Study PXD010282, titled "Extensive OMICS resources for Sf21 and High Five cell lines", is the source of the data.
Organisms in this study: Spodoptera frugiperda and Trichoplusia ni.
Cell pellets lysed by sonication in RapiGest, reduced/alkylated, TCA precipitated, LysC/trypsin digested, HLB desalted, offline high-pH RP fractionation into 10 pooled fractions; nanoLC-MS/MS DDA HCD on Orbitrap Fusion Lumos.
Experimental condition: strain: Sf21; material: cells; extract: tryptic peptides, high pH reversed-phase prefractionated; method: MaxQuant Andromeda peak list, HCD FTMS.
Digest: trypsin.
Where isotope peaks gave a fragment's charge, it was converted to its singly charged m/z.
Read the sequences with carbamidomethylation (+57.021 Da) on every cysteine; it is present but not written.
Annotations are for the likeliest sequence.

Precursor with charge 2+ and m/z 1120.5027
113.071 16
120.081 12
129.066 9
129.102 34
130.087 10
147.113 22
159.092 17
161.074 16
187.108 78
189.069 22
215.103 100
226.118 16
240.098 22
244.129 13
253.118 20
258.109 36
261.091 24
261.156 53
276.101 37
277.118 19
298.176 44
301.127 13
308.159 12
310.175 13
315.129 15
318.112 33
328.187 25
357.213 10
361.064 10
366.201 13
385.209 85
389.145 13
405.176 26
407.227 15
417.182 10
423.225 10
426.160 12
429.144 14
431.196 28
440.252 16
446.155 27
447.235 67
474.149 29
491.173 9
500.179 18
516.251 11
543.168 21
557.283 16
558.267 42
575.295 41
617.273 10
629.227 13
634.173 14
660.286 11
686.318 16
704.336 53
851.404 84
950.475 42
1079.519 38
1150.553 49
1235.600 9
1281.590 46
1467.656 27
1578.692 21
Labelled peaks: y1 at 147.113; y2 at 261.156; y3 at 447.235; y4 at 575.295; y5 at 704.336; y6 at 851.404; y7 at 950.475; y8 at 1079.519; y9 at 1150.553; y10 at 1281.590; y12 at 1467.656; b2 at 215.103; b3 at 328.187; b4 at 385.209; b5 at 516.251; y1-H2O at 129.102; y1-NH3 at 130.087; y2-NH3 at 244.129; y4-H2O at 557.283; y4-NH3 at 558.267; y13-NH3 at 1578.692; b3-H2O at 310.175; a2 at 187.108; a4 at 357.213; int. GM-CO at 161.074; int. GM at 189.069; int. EQ-H2O at 240.098; int. EQ at 258.109; int. ME at 261.091; int. FE at 277.118; int. WN at 301.127; int. EQG at 315.129; int. GME at 318.112; int. FEQ at 405.176; int. LGME at 431.196; imm(F) at 120.081; imm(W) at 159.092
Best hit: DVLGMEQGEMAEVFEQWNK
Confidence in the match: 0.99
Mods: none; Chemical formula: C97H146N24O33S2; Order taken from the database: D1-V2, E6-Q7, G8-E9